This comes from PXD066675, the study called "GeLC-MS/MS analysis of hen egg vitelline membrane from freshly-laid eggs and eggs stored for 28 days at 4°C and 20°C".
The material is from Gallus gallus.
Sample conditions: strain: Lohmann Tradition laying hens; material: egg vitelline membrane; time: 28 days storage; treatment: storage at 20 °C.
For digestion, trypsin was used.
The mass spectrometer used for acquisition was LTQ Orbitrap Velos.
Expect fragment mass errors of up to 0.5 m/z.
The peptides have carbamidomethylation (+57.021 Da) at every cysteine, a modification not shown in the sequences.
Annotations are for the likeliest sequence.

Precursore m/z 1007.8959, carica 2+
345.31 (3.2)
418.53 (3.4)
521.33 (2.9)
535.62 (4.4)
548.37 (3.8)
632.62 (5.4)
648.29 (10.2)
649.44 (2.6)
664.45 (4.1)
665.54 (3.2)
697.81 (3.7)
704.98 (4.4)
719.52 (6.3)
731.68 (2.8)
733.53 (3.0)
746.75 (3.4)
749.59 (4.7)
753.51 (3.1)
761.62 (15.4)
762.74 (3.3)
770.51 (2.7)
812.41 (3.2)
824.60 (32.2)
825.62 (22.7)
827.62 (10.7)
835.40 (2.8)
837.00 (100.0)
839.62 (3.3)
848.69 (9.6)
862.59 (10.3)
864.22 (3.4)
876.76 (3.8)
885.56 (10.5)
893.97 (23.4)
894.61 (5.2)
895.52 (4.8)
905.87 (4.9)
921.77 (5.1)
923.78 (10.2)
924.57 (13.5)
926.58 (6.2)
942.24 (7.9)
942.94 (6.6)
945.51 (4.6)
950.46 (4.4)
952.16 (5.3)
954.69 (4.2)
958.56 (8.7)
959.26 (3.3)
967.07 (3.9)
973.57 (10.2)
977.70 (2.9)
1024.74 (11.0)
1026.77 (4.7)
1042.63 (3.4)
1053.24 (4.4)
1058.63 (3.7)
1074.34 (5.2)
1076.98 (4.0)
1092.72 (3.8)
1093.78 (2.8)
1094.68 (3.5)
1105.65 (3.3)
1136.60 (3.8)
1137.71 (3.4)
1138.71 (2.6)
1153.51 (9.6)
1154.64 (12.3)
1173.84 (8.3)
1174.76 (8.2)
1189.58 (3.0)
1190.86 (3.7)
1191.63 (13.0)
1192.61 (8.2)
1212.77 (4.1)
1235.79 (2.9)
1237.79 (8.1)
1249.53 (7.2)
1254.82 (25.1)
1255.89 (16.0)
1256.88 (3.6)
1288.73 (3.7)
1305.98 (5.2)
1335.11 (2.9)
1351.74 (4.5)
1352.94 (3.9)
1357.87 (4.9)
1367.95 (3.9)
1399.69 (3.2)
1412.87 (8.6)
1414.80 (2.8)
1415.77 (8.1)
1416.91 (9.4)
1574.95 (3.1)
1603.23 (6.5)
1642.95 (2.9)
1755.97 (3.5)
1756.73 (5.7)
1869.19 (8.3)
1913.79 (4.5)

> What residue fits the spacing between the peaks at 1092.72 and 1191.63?
A residue mass of 99.07, that of valine (V), matches the observed gap of 98.91.

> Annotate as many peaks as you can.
{"y4": 535.62, "y5": 664.45, "a6": 733.53, "b6": 761.62, "b6 isotope": 762.74, "y6": 824.60, "y13-H2O 2+": 827.62, "b7": 862.59, "y14 2+": 893.97, "y7": 923.78, "b8-H2O": 973.57, "y8": 1024.74, "b9": 1092.72, "b9 isotope": 1093.78, "y9": 1153.51, "b10-H2O": 1173.84, "b10": 1191.63, "b10 isotope": 1192.61, "y10-NH3": 1237.79, "y10": 1254.82, "y10 isotope": 1255.89, "b11": 1351.74, "y11": 1414.80, "y12": 1574.95, "b14": 1755.97}

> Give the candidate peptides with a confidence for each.
LDDPCCTETVCECDIK
Posterior probability: 99%

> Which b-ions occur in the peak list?
b6, b7, b9, b10, b11 and b14.

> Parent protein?
Mucin-5B (MUC5B, Q98UI9), residues 1821 to 1836; the same sequence is also encoded elsewhere (other genes: 1).

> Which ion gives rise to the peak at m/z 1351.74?
Peak at m/z 1351.74, assigned b11: the first 11 residues (LDDPCCTETVC), charge 1+.

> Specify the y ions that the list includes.
y4, y5, y6, y7, y8, y9, y10, y11, y12 and y14.